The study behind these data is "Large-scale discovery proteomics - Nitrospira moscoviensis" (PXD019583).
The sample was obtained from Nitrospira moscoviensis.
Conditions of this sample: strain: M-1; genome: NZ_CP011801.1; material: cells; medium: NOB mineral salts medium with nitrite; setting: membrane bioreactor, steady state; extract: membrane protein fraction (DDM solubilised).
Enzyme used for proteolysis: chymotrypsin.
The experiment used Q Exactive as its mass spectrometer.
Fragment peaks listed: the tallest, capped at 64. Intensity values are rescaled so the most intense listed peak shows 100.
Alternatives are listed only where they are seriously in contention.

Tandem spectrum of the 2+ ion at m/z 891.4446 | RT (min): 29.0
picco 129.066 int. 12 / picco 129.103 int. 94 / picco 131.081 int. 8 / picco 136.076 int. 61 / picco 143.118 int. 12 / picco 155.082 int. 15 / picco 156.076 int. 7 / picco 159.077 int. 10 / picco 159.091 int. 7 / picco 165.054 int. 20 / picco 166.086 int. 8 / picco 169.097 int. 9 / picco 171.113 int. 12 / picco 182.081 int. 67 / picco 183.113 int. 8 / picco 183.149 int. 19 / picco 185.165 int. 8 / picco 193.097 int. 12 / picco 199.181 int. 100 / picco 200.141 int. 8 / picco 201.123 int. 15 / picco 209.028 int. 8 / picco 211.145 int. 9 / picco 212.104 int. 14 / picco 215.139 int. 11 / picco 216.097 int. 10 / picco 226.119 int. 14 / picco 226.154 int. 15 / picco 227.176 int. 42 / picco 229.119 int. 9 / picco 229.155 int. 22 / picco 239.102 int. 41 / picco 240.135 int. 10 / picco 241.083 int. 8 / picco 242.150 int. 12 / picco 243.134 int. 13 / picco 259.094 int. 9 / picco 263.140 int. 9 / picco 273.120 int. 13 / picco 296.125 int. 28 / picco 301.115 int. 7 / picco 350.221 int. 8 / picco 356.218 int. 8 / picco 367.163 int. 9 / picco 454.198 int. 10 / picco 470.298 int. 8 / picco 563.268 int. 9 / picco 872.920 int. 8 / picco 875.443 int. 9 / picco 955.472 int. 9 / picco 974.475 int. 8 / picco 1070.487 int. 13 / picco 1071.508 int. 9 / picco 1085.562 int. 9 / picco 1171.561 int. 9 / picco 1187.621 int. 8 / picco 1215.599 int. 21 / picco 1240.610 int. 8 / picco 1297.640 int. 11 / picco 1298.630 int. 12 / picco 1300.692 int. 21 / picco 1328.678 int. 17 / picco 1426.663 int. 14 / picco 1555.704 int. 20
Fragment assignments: 182.08 y_1; 239.10 y_2; 296.13 y_3; 367.16 y_4; 454.20 y_5; 955.47 y_9; 1070.49 y_10; 1240.61 y_12; 1297.64 y_13; 1426.66 y_14; 1555.70 y_15; 227.18 b_2; 356.22 b_3; 1215.60 b_11; 1328.68 b_12; 199.18 a_2; 1300.69 a_12; 129.07 internal-AG; 131.08 internal-SA-CO; 143.12 internal-GI-CO; 159.08 internal-SA; 171.11 internal-GI; 183.11 internal-IS-H2O; 201.12 internal-IS; 215.14 internal-IE-CO; 216.10 internal-SAG; 229.12 internal-ID; 241.08 internal-EE-H2O; 243.13 internal-IE; 259.09 internal-EE; 273.12 internal-SAGG; 136.08 immonium Y
First choice: LIEEGGIDRTMISAGGY [high]
Modified residues: none | Theoretical neutral mass: 1780.8665 Da | Error: +4.5 ppm | Matched intensity: 61% | Bonds covered: 12 of 16 | Taxon: Nitrospira moscoviensis | Precursor neutral mass: 1780.875 Da | Order not shown by the fragments: G6-I7, R9-M11